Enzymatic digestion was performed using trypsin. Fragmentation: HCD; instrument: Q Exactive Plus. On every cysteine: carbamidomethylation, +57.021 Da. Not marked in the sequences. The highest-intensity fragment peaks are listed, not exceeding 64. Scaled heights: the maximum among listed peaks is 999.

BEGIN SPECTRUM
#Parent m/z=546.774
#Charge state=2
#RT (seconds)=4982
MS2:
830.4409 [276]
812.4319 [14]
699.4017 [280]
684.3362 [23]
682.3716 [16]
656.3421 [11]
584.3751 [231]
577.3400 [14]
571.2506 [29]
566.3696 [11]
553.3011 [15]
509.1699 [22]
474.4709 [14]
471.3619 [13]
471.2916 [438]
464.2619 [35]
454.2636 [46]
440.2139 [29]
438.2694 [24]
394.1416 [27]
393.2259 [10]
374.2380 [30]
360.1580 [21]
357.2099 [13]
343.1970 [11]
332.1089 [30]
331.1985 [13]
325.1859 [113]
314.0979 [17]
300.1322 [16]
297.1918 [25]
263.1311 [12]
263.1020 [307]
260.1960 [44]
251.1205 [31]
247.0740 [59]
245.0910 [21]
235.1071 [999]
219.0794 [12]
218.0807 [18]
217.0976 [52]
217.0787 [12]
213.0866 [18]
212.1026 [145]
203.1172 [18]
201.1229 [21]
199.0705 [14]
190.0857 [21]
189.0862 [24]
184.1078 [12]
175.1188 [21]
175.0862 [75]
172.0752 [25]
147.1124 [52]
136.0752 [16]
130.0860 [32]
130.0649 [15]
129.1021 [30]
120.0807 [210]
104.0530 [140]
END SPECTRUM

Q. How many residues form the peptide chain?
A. A total of 9 residues.

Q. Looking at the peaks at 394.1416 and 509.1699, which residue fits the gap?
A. The two peaks differ by 115.0283; this matches aspartate (D), residue mass 115.0269.

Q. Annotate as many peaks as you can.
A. 147.1124 = y1 +K; 260.1960 = y2 +I; 374.2380 = y3 +N; 471.2916 = y4 +P; 584.3751 = y5 +L; 699.4017 = y6 +D; 830.4409 = y7 +M; 263.1020 = b2 +N[Deamidated]F; 394.1416 = b3 +M; 509.1699 = b4 +D; 129.1021 = y1-H2O; 130.0860 = y1-NH3; 357.2099 = y3-NH3; 454.2636 = y4-NH3; 682.3716 = y6-NH3; 812.4319 = y7-H2O; 245.0910 = b2-H2O; 235.1071 = a2; 184.1078 = int. PN-CO; 212.1026 = int. PN; 219.0794 = int. MD-CO; 247.0740 = int. MD; 325.1859 = int. LPN; 360.1580 = int. MDL; 438.2694 = int. LPNI; 440.2139 = int. DLPN; 104.0530 = immonium M; 120.0807 = immonium F

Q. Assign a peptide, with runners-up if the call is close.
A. N[Deamidated]FMDLPNIK
Est. probability: 0.98

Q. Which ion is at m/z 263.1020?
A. Ion b2 is the peak at m/z 263.1020: the first 2 residues (NF), charge 1+.